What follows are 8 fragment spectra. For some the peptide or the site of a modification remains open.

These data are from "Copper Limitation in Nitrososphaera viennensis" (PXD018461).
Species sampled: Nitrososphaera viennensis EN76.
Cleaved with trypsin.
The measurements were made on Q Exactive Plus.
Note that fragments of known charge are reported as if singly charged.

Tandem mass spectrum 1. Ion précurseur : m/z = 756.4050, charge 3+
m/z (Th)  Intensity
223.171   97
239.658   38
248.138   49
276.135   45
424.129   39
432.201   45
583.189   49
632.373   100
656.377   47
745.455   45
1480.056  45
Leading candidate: QFLTEIYRDDVAALSSILGR - 60%
Measured neutral mass: 2266.193 Da
Fragment assignments:
632.37,y6
248.14,a2
745.46,y7
276.14,b2

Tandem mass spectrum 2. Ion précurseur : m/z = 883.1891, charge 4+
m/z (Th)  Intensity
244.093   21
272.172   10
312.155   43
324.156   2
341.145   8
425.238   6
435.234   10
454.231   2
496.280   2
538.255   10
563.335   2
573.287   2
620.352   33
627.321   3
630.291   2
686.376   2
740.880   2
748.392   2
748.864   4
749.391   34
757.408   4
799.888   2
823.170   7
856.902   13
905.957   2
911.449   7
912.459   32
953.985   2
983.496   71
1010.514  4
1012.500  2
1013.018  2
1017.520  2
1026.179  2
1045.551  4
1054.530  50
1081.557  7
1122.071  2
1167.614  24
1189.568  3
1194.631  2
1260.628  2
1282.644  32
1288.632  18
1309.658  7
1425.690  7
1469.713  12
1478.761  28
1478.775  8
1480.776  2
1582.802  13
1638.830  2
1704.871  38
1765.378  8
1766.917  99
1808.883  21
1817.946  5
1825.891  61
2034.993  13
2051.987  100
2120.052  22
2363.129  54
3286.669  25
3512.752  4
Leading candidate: NEPLPTDREHVHATDLPEPVDLAAYEGKYPR - 99%
Monoisotopic mass: 3528.7274 Da; Measured neutral mass: 3528.727 Da
Fragment assignments:
2051.99,b18
983.50,y8
1825.89,b16
2363.13,b21
1054.53,y9
312.16,int(PVD)
1704.87,y15
749.39,y6
620.35,y5
1282.64,y11
912.46,y7
1478.76,y13
3286.67,y29
1167.61,y10
244.09,b2
1808.88,b16-NH3
1288.63,b11
856.90,b15(2+)
272.17,y2
435.23,y3
538.26,int(PEPVD)
1765.38,parent(2+)
341.15,b3
1425.69,b12
1309.66,b24(2+)
425.24,int(PVDL)
1817.95,y16
748.86,b13(2+)
1189.57,b10
1017.52,y18(2+)
1026.18,y27(3+)
496.28,int(PVDLA)
454.23,b4
1260.63,a11
563.34,y4
324.16,int(PEP)

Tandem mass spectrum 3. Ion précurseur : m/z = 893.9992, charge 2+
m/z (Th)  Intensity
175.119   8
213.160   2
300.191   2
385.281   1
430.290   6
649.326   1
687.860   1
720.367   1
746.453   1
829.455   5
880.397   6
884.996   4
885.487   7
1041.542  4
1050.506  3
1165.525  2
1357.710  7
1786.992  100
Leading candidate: VLSLPVHPGVGEGDVRR - 90%
Monoisotopic mass: 1785.9850 Da; Measured neutral mass: 1785.984 Da
Fragment assignments:
1786.99,parent
175.12,y1
885.49,parent-NH3(2+)
1357.71,b14
430.29,y3
885.00,parent-H2O(2+)
1041.54,y10
300.19,b3
213.16,b2
687.86,y13(2+)
746.45,b7

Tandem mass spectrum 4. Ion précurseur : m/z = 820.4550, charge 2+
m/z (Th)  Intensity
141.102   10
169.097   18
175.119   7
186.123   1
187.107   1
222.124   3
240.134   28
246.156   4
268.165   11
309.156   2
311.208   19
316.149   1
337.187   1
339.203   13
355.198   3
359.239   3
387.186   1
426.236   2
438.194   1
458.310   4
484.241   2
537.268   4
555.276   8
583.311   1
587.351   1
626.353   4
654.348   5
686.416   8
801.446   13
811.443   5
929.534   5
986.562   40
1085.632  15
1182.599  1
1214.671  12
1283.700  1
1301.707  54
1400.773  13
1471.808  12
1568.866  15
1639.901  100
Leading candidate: APAVSEVGKDVEVIAR - 99%
Monoisotopic mass: 1638.8941 Da; Measured neutral mass: 1638.895 Da
Fragment assignments:
1639.90,parent
1301.71,y12
986.56,y9
240.13,b3
311.21,a4
169.10,b2
1085.63,y10
1568.87,y15
1400.77,y13
339.20,b4
801.45,y7
1471.81,y14
1214.67,y11
268.17,int(PAV)
141.10,a2
686.42,y6
555.28,b6
175.12,y1
654.35,b7
929.53,y8
811.44,parent-H2O(2+)
246.16,y2
626.35,a7
458.31,y4
537.27,b6-H2O
355.20,int(PAVS)
222.12,b3-H2O
359.24,y3
484.24,int(PAVSE)
426.24,b5
316.15,int(VSE)
587.35,y5
583.31,int(PAVSEV)
1182.60,b12
387.19,int(AVSE)
186.12,int(GK)
187.11,int(VS)
1283.70,y12-H2O

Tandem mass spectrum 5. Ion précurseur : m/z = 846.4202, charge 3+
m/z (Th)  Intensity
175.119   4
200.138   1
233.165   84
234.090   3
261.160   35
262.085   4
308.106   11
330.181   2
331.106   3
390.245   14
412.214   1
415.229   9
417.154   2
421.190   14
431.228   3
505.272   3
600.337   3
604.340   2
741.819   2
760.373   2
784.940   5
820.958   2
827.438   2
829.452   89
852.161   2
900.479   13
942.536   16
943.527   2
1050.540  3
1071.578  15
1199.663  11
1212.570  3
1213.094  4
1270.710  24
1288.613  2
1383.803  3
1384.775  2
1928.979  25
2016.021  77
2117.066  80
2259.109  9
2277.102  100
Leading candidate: IFC(cam)TSEC(cam)AGQIAKELPQVDKSR - 99%
Monoisotopic mass: 2536.2414 Da; Measured neutral mass: 2536.239 Da
Fragment assignments:
2277.10,y20
829.45,y7
233.17,a2
2117.07,y19
2016.02,y18
261.16,b2
1928.98,y17
1270.71,y11
942.54,y8
1071.58,y9
390.25,y3
421.19,b3
900.48,y16(2+)
1199.66,y10
308.11,int(FC(cam))
415.23,y7(2+)
784.94,y14(2+)
262.09,int(C(cam)T)
175.12,y1
234.09,int(C(cam)T-CO)
1383.80,y12
505.27,y4
600.34,y10(2+)
604.34,y5
417.15,int(C(cam)AGQ)
200.14,int(AK)

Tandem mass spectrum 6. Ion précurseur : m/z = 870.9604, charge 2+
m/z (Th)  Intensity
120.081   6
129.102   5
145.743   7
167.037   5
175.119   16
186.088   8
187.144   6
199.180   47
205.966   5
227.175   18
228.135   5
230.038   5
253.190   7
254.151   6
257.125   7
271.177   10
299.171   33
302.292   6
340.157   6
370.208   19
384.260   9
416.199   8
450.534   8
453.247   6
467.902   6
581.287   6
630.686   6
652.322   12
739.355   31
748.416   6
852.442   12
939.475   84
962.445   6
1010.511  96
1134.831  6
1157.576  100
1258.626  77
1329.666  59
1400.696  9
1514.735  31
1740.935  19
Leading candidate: ILGGAATFASLSAGMFAR - 99%
Monoisotopic mass: 1739.9029 Da; Measured neutral mass: 1739.906 Da
Fragment assignments:
1157.58,y11
1010.51,y10
939.48,y9
1258.63,y12
1329.67,y13
199.18,a2
299.17,int(LGGA)
1514.74,y16
739.36,y7
227.18,b2
175.12,y1
852.44,y8
652.32,y6
1400.70,y14
186.09,int(GGA)
257.13,int(GGAA)
120.08,F immonium
581.29,y5
228.14,int(LGG)

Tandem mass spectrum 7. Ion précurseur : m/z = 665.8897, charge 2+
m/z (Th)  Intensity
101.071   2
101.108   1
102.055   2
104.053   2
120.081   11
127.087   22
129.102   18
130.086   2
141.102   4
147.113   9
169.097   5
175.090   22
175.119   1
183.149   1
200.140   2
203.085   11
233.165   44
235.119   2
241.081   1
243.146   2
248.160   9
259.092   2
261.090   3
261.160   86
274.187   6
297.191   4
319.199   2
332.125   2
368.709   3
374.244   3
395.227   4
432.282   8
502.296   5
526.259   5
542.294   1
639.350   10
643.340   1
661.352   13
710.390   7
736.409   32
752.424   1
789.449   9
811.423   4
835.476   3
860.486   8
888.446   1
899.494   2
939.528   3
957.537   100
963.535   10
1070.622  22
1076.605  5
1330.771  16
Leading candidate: IFLPAKGGDIATK - 99%
Monoisotopic mass: 1329.7656 Da; Measured neutral mass: 1329.765 Da
Fragment assignments:
957.54,y10
261.16,b2
233.17,a2
1070.62,y11
129.10,y1-H2O
1330.77,parent
661.35,y7
120.08,F immonium
147.11,y1
248.16,y2
789.45,y8
432.28,y4
860.49,y9
526.26,int(PAKGGD)
169.10,int(PA)
297.19,int(PAK)
395.23,y8(2+)
141.10,int(PA-CO)
374.24,b3
939.53,y10-H2O
899.49,b9
243.15,b2-H2O
319.20,y3
130.09,y1-NH3
200.14,int(AK)
643.34,y7-H2O
101.11,K immonium

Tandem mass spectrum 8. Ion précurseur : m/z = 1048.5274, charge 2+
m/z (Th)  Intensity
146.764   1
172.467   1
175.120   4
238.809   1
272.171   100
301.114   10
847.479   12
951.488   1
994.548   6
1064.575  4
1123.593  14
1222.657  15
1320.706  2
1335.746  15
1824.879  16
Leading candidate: GNEMTEVLVEFPHLIDPR - 90%
Monoisotopic mass: 2095.0408 Da; Measured neutral mass: 2095.040 Da
Fragment assignments:
272.17,y2
1824.88,b16
1222.66,y10
1335.75,y11
1123.59,y9
847.48,y7
301.11,b3
994.55,y8
175.12,y1